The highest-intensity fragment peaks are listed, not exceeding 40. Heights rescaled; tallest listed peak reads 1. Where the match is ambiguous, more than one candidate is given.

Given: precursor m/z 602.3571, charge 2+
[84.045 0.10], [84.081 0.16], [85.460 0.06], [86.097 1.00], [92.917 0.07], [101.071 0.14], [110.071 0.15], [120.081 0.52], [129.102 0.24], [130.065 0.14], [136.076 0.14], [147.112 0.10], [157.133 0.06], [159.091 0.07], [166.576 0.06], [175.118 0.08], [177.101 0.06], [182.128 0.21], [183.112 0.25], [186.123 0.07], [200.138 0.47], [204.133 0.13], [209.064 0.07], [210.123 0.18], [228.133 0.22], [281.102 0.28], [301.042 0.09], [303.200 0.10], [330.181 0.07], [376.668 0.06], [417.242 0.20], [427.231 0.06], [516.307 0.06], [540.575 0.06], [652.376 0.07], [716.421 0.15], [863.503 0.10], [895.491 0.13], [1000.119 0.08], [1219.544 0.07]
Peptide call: QVIFSLVNVGK
Confidence: high
Mods: none | Precursor mass error: -2.2 ppm | Intensity explained: 62% | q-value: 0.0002 | From protein: Energy-dependent translational throttle protein EttA (yjjK, A0A0K2GK24) | Species: Nitrospira moscoviensis | Order taken from the database: Q1-V2, S5-L6
What each peak is: 84.045 -> imm(Q-17), 84.081 -> imm(K-17), 86.097 -> imm(L/I), 101.071 -> a1, 120.081 -> imm(F), 129.102 -> y1-18, 147.112 -> y1, 186.123 -> y2-18, 200.138 -> a2, 204.133 -> y2, 210.123 -> b2-18, 228.133 -> b2, 303.200 -> y3, 417.242 -> y4, 516.307 -> y5, 716.421 -> y7, 863.503 -> y8

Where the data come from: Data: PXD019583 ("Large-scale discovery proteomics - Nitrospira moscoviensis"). Material from Nitrospira moscoviensis was analysed. Recorded for this sample: run type: fraction series; strain: M-1; genome: NZ_CP011801.1; material: cells; medium: NOB mineral salts medium with nitrite; setting: membrane bioreactor, steady state; extract: soluble protein fraction, high pH reversed-phase fractionated; fraction: high pH fraction 7. enzyme=trypsin. MS instrument: Q Exactive.